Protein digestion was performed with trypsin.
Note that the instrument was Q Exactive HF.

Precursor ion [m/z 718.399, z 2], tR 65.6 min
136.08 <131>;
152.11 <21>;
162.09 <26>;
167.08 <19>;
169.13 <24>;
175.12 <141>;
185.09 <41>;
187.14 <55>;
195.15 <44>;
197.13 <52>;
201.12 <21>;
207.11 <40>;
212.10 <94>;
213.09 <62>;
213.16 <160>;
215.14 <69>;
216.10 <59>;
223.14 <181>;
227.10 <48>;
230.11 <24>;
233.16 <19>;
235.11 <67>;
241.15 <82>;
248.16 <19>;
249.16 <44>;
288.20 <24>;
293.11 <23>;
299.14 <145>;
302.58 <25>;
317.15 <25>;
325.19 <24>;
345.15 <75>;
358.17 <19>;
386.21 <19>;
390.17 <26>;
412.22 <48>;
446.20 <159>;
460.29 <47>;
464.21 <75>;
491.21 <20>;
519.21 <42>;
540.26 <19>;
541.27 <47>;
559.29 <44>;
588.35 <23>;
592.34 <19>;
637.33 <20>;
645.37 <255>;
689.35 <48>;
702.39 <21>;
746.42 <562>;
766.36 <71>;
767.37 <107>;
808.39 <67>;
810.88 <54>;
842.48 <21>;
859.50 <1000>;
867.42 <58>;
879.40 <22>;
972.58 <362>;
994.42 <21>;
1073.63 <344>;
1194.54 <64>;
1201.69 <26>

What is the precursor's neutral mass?
Computed: 1434.783 Da. Method: (m/z − 1.00728) × 2.

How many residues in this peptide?
13 residues long.

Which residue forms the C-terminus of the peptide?
That is arginine (R).

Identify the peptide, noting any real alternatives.
FSQTIITGQATLR
Estimated confidence: confident

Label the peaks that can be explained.
- y1, 175.12
- y2, 288.20
- y4, 460.29
- y5, 588.35
- y6, 645.37
- y7, 746.42
- y8, 859.50
- y9, 972.58
- y10, 1073.63
- y11, 1201.69
- b2, 235.11
- b4, 464.21
- y8-NH3, 842.48
- y11-H2O++, 592.34
- b3-H2O, 345.15
- b4-H2O, 446.20
- b5-H2O, 559.29
- a2, 207.11
- int. TI-CO, 187.14
- int. TI-H2O, 197.13
- int. QT-H2O, 212.10
- int. TI, 215.14
- int. SQ, 216.10
- int. QT, 230.11
- int. SQT-H2O, 299.14
- int. SQT, 317.15
- int. TGQA, 358.17

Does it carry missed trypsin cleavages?
No, none.

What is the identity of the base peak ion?
Peak at m/z 859.50, assigned y8: the last 8 residues (ITGQATLR), charge 1+.

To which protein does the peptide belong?
Peroxidase (KK1_031987, A0A151RV49), residues 53 to 65.

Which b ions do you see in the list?
b2 and b4.